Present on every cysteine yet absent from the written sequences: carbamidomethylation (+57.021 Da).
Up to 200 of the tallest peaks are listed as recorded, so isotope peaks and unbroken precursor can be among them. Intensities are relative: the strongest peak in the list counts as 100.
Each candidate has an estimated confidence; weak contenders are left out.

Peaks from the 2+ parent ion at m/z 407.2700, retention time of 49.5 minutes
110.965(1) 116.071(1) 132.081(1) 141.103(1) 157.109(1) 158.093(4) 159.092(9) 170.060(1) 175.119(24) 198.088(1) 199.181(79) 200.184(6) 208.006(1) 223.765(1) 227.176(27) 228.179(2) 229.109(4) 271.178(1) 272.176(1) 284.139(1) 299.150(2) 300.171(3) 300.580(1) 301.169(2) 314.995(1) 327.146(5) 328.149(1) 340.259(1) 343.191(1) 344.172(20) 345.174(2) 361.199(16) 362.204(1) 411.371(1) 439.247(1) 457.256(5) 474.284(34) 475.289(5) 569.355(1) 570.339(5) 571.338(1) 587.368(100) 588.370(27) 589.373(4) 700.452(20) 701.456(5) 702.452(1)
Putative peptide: LLLLWR - 95%
PTMs: none
Formula: C41H68N10O7
Mass error: -2.2 ppm
Matched intensity: 94%
Cleavages seen: 5 of 5
Precursor neutral mass: 812.525 Da
Order taken from the database: none
Ions assigned:
ion	m/z
y1-H2O	157.109
y1-NH3	158.093
W immonium	159.092
y1	175.119
a2	199.181
a2 M+1	200.184
b2	227.176
b2 M+1	228.179
LW-CO internal	272.176
LW internal	300.171
b3	340.259
y2-H2O	343.191
y2-NH3	344.172
y2-NH3 M+1	345.174
y2	361.199
y2 M+1	362.204
y3-NH3	457.256
y3	474.284
y3 M+1	475.289
y4-H2O	569.355
y4-NH3	570.339
y4-NH3 M+1	571.338
y4	587.368
y4 M+1	588.370
y4 M+2	589.373
y5	700.452
y5 M+1	701.456

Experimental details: Material from Homo sapiens was analysed. Fragmentation | HCD.